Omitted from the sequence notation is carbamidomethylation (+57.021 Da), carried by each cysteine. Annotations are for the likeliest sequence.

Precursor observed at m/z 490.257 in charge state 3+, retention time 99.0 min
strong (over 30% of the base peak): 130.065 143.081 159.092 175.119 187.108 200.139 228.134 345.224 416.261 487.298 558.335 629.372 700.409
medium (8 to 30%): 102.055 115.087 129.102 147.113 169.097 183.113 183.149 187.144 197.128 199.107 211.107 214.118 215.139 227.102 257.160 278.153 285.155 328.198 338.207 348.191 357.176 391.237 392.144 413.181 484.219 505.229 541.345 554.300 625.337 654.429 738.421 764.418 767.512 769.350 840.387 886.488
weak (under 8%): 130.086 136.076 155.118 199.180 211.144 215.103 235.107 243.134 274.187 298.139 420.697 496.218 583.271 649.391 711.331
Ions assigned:
  175.119 y1
  274.187 y2
  345.224 y3
  416.261 y4
  487.298 y5
  558.335 y6
  629.372 y7
  700.409 y8
  886.488 y9
  228.134 b2
  357.176 b3
  583.271 b5
  769.350 b6
  840.387 b7
  257.160 y2-NH3
  328.198 y3-NH3
  211.107 b2-NH3
  200.139 a2
  115.087 int AA-CO
  143.081 int AA
  199.107 int EP-CO
  214.118 int AAA
  227.102 int EP
  285.155 int AAAA
  413.181 int PEW
  484.219 int PEWA
  102.055 immonium E
  159.092 immonium W
Shortlist:
1. NLEPEWAAAAAAVR (prob. 99%)
Mods: none | Calculated monoisotopic mass: 1467.7470 Da | Share of listed intensity explained: 64% | Bonds covered: 11 of 13 | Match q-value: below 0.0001 | Protein: Protein disulfide-isomerase A6 (pdia6, A0A8P4GEN7) | Position in protein: 204-217 | Protein's organism: Dicentrarchus labrax | Precursor neutral mass: 1467.749 Da | Residues whose order the peaks leave open: N1-L2, P4-E5
Probable second peptide in the scan: ELLAYIMK (2+, m/z 490.78): y1 147.113, b2 243.134, y2 278.153, y3 391.237, y4 554.300, y5 625.337, y6 738.421

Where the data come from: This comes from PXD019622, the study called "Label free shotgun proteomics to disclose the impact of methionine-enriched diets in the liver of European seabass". Species of origin: Dicentrarchus labrax. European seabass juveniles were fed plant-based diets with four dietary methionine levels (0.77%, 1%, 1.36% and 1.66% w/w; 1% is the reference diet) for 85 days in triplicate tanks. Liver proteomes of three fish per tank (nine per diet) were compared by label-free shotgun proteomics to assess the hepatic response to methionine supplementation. Conditions of this sample: material: liver; time: 85 days of feeding. Cleaved with trypsin. Analysis was carried out on Q Exactive.